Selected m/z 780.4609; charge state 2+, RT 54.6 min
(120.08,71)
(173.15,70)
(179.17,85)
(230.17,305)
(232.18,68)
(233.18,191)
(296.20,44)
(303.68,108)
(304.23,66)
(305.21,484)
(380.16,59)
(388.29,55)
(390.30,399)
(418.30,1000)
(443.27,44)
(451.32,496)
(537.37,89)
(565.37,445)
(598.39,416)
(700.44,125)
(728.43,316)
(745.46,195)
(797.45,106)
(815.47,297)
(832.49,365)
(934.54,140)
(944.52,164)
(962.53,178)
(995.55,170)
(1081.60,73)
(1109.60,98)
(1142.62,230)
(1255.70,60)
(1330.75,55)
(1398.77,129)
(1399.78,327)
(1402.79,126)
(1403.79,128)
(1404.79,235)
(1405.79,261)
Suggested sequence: (+304.21)-LFYSFFK(+304.21)
P(correct): 0.99
PTMs: a TMTpro tag on the N-terminus and a TMTpro tag on K7
Elemental formula: C67[13C]14H116N10[15N]4O16
Mass error: +1.8 ppm
Intensity explained: 71%
Backbone bonds with an ion: 6 of 6
Protein's organism: Homo sapiens
Measured neutral mass: 1558.907 Da
Order not fixed by the main ion series: none
Identified fragments:
(120.08,71) [Imm-F]
(173.15,70) [?]
(179.17,85) [?]
(230.17,305) [?]
(232.18,68) [?]
(233.18,191) [?]
(296.20,44) [?]
(303.68,108) [?]
(304.23,66) [?]
(305.21,484) [intact tag]
(380.16,59) [?]
(388.29,55) [?]
(390.30,399) [a(1)]
(418.30,1000) [b(1)]
(443.27,44) [?]
(451.32,496) [y(1)]
(537.37,89) [a(2)]
(565.37,445) [b(2)]
(598.39,416) [y(2)]
(700.44,125) [a(3)]
(728.43,316) [b(3)]
(745.46,195) [y(3)]
(797.45,106) [b(4)-H2O]
(815.47,297) [b(4)]
(832.49,365) [y(4)]
(934.54,140) [a(5)]
(944.52,164) [b(5)-H2O]
(962.53,178) [b(5)]
(995.55,170) [y(5)]
(1081.60,73) [a(6)]
(1109.60,98) [b(6)]
(1142.62,230) [y(6)]
(1255.70,60) [?]
(1330.75,55) [?]
(1398.77,129) [?]
(1399.78,327) [?]
(1402.79,126) [?]
(1403.79,128) [?]
(1404.79,235) [?]
(1405.79,261) [?]

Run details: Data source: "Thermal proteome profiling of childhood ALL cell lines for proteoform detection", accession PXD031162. The sample originates from Homo sapiens. Experimental condition: material: cells; health: childhood B cell precursor acute lymphoblastic leukemia; extract: soluble protein after heat treatment; fraction: 56. The protease used was trypsin. Tandem mass spectra were obtained on Q Exactive HF by means of HCD fragmentation.